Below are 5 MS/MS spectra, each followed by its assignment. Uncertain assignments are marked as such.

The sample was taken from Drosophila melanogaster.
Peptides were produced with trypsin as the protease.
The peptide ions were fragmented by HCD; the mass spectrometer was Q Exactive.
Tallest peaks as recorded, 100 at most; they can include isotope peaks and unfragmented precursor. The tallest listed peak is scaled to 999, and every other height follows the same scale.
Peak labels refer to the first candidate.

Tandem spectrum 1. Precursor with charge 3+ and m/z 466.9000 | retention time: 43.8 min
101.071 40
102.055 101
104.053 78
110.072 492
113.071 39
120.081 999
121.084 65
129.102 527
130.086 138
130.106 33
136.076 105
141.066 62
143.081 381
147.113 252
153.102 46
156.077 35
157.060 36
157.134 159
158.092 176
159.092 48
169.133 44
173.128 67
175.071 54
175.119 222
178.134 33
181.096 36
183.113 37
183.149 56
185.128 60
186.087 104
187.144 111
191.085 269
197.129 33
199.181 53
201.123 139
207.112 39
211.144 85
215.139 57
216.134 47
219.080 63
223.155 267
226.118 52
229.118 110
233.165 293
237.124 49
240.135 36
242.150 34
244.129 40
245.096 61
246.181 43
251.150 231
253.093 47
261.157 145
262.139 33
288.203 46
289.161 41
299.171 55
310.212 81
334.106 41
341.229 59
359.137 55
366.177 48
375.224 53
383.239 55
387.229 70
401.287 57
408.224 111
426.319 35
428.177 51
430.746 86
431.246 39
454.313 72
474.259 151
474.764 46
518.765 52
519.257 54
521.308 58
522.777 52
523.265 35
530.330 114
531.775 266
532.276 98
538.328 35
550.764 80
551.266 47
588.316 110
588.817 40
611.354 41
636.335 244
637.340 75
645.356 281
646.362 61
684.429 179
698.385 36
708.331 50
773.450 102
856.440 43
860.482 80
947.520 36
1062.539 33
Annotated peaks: 147.11 (y1); 246.18 (y2); 383.24 (y3); 611.35 (y5); 856.44 (y7); 550.76 (y9^2); 186.09 (b2); 299.17 (b3); 129.10 (y1-H2O); 130.09 (y1-NH3); 518.77 (y9-CH4SO^2); 158.09 (a2); 104.05 (immonium M); 110.07 (immonium H); 130.11 (y1-H2O+i); 551.27 (y9^2+i)
Hits:
1. NAIPM[+15.9949]NMLDHVK, favoured, 80%
2. NAIPMNM[+15.9949]LDHVK, outside chance, 5%
Same sequence; the site is what is uncertain.
Neutral mass: 1397.678 Da

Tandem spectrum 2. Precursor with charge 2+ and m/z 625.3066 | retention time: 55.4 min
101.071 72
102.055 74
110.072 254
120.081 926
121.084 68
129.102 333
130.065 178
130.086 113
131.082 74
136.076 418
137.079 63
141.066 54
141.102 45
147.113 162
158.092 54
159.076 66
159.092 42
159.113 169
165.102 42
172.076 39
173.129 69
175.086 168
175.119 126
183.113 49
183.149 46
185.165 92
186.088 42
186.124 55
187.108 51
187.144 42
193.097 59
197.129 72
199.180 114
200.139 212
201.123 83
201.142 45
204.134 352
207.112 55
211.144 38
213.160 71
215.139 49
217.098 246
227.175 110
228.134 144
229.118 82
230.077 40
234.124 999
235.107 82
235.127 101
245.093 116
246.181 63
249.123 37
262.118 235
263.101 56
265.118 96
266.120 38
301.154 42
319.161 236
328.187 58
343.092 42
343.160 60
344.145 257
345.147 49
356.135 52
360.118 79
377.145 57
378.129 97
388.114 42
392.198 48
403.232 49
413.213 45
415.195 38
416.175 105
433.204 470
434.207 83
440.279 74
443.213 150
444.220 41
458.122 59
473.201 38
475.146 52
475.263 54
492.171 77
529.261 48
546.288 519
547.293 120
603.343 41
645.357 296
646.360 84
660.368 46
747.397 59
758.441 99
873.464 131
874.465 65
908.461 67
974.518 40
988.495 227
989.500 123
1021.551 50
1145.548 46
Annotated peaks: 147.11 (y1); 204.13 (y2); 319.16 (y3); 433.20 (y4); 546.29 (y5); 645.36 (y6); 758.44 (y7); 873.46 (y8); 988.50 (y9); 262.12 (b2); 377.15 (b3); 492.17 (b4); 129.10 (y1-H2O); 130.09 (y1-NH3); 186.12 (y2-H2O); 187.11 (y2-NH3); 415.20 (y4-H2O); 416.18 (y4-NH3); 529.26 (y5-NH3); 245.09 (b2-NH3); 360.12 (b3-NH3); 475.15 (b4-NH3); 234.12 (a2); 185.17 (internal LV-CO); 200.14 (internal IN-CO); 201.12 (internal DL-CO); 213.16 (internal LV); 228.13 (internal IN); 229.12 (internal DL); 230.08 (internal NN[+0.9840]); 235.11 (internal FD-CO); 263.10 (internal FD); 328.19 (internal DLV); 343.16 (internal INN[+0.9840]); 344.15 (internal DDL); 378.13 (internal FDD); 443.21 (internal DDLV); 120.08 (immonium F); 121.08 (immonium F+i); 201.14 (internal IN-CO+i); 235.13 (a2+i); 345.15 (internal DDL+i); 434.21 (y4+i); 444.22 (internal DDLV+i); 547.29 (y5+i); 646.36 (y6+i); 874.47 (y8+i); 989.50 (y9+i)
Hits:
1. NFDDLVINN[+0.9840]GK, secure, 99%
Modified residues: deamidation on N9
Chemical formula: C54H84N14O20
Neutral mass: 1248.599 Da

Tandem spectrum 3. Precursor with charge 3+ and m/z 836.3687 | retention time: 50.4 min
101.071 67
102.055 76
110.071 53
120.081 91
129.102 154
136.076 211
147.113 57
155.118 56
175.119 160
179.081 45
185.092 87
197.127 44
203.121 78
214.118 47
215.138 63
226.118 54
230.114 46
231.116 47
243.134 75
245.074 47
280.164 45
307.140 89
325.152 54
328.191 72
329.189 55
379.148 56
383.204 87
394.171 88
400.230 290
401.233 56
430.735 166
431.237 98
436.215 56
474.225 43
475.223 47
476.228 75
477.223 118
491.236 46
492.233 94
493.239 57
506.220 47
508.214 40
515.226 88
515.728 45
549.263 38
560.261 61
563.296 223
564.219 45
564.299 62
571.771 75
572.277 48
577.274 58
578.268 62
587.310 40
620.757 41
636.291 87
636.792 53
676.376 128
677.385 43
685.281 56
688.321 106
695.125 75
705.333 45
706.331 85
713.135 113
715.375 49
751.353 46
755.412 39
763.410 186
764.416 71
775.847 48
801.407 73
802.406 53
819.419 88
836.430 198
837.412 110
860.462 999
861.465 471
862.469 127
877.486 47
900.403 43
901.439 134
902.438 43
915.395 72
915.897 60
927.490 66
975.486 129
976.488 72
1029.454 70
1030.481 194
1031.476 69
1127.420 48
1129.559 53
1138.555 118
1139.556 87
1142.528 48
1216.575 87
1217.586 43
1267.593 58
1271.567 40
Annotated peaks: 175.12 (y1); 400.23 (y3); 563.30 (y4); 676.38 (y5); 763.41 (y6); 860.46 (y7); 430.74 (y7^2); 975.49 (y8); 1138.56 (y9); 1267.59 (y10); 129.10 (b2^2); 587.31 (b5); 1127.42 (b9); 564.22 (b9^2); 620.76 (b10^2); 685.28 (b11^2); 383.20 (y3-NH3); 900.40 (b8-H3PO4); 1029.45 (b9-H3PO4); 515.23 (b9-H3PO4^2); 1142.53 (b10-H3PO4); 571.77 (b10-H3PO4^2); 1271.57 (b11-H3PO4); 636.29 (b11-H3PO4^2); 185.09 (internal PS); 215.14 (internal EL-CO); 226.12 (internal PQ); 243.13 (internal EL); 245.07 (internal ED); 101.07 (immonium Q); 102.06 (immonium E); 136.08 (immonium Y); 401.23 (y3+i); 431.24 (y7^2+i); 515.73 (b9-H3PO4^2+i); 564.30 (y4+i); 572.28 (b10-H3PO4^2+i); 636.79 (b11-H3PO4^2+i); 677.39 (y5+i); 764.42 (y6+i); 861.47 (y7+i); 862.47 (y7+2i); 976.49 (y8+i); 1139.56 (y9+i)
Hits:
1. KKESNS[+79.9663]EDELEYDPSLYPQR, favoured, 65%
2. KKES[+79.9663]NSEDELEYDPSLYPQR, outside chance, 25%
Same sequence; the site is what is uncertain.
Neutral mass: 2506.084 Da

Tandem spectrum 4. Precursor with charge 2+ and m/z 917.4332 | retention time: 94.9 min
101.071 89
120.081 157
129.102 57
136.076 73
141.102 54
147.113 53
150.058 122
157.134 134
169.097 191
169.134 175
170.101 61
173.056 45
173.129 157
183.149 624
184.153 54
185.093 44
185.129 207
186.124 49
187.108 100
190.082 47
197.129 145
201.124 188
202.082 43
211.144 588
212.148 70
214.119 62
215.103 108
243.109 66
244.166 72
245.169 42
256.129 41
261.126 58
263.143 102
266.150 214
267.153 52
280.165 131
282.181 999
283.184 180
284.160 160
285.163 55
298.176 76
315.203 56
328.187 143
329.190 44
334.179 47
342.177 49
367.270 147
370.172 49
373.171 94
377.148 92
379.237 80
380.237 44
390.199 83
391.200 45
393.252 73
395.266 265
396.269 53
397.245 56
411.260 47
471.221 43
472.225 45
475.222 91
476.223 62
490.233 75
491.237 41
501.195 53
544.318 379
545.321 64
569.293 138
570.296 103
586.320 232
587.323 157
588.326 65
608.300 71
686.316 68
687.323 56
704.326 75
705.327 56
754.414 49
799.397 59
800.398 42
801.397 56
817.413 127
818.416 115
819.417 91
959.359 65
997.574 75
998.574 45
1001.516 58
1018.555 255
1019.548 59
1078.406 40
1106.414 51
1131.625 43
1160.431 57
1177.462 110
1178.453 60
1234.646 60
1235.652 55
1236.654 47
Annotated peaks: 150.06 (y1); 263.14 (y2); 334.18 (y3); 544.32 (y5); 214.12 (b2); 342.18 (b3); 471.22 (b4); 959.36 (b8); 1177.46 (b10); 1160.43 (b10-NH3); 186.12 (a2); 101.07 (immonium Q); 120.08 (immonium F); 545.32 (y5+i)
Hits:
1. VNQEEEDDFAIPIALM, probable, 90%
Modified residues: none
Chemical formula: C80H124N18O29S
Neutral mass: 1832.852 Da
Cleavage: one end was not made by the enzyme

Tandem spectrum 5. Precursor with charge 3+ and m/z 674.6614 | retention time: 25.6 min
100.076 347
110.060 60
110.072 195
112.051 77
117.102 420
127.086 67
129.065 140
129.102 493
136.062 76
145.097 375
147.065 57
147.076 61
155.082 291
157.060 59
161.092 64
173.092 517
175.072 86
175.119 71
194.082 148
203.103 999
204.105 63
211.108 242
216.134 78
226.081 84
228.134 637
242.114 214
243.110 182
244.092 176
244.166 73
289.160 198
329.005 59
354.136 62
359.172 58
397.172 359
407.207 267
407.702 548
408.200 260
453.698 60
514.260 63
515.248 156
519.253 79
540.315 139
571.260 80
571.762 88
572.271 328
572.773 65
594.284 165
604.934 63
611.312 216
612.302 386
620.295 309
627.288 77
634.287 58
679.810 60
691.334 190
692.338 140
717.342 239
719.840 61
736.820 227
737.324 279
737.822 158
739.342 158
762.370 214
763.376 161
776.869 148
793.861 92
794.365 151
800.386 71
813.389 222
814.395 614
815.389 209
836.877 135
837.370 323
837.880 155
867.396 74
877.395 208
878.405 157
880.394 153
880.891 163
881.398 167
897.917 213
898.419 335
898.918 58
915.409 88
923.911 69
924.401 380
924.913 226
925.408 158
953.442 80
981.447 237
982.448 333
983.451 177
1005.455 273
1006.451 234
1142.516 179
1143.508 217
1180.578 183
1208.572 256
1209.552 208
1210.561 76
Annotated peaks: 203.10 (y2); 620.30 (y6); 717.34 (y7); 359.17 (y7^2); 814.40 (y8); 407.70 (y8^2); 719.84 (y14^2); 776.87 (y16^2); 897.92 (y18^2); 228.13 (b2); 1208.57 (b12); 515.25 (y5-H2O); 739.34 (y15-H2O^2); 953.44 (y19-NH3^2); 211.11 (b2-NH3); 793.86 (b16-H2O^2); 794.37 (b16-NH3^2); 837.37 (b17-H2O^2); 1180.58 (a12); 243.11 (internal QGG); 397.17 (internal PPSN[+0.9840]); 612.30 (internal PPSN[+0.9840]SK); 204.11 (y2+i); 408.20 (y8^2+i); 898.42 (y18^2+i); 898.92 (y18^2+2i)
Hits:
1. VQNQGGANRDPAPPSN[+0.9840]SKPS, favoured, 80%
Neutral mass: 2020.962 Da